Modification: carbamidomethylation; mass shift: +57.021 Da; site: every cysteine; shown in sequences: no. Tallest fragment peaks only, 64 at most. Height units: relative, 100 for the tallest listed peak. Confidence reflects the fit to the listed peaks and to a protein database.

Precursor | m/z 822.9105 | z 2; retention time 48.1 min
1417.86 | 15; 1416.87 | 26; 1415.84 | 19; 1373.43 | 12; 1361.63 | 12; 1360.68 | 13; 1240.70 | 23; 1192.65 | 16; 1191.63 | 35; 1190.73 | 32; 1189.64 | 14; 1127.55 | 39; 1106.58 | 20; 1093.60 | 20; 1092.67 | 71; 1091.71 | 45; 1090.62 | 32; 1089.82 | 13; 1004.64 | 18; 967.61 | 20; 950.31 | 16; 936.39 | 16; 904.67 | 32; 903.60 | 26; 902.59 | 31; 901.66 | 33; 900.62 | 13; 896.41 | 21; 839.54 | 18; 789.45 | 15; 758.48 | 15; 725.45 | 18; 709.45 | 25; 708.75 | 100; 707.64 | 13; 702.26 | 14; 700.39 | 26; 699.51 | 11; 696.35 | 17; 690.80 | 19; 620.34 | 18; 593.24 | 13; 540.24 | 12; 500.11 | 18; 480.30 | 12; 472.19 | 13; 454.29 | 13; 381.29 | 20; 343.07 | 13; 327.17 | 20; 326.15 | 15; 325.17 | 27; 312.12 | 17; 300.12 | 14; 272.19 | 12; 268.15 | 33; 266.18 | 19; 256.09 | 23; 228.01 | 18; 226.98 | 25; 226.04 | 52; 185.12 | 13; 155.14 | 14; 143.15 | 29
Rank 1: TSESLCQNNMVILK[Label:13C(6)15N(2)] [confident, 99%]
Molecular formula: C61[13C]6H117N17[15N]2O24S2
Intensity explained: 16%
Protein: Exportin-1 (XPO1, O14980)
Measured neutral mass: 1643.806 Da
Order taken from the database: T1-S4, N9-M10
Ion assignments:
155.14  y1
268.15  y2
300.12  b3-H2O
381.29  y3
480.30  y4
725.45  y6
839.54  y7
967.61  y8
1127.55  y9
1240.70  y10
1360.68  b12-NH3
1361.63  b12-NH3 13C

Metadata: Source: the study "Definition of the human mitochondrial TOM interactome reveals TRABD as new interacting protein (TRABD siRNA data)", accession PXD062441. Organism(s): Homo sapiens. Sample conditions: strain: HEK293 Flp-In T-REx; material: whole cell lysate; medium: SILAC DMEM high glucose with 10% dialyzed FBS; time: 72 h after siRNA transfection; silac mix: TRABD siRNA versus non-targeting siRNA. Digestion of the proteins employed trypsin. Acquired on Orbitrap Ascend with HCD. MS2 resolution: low (0.5 m/z tolerance).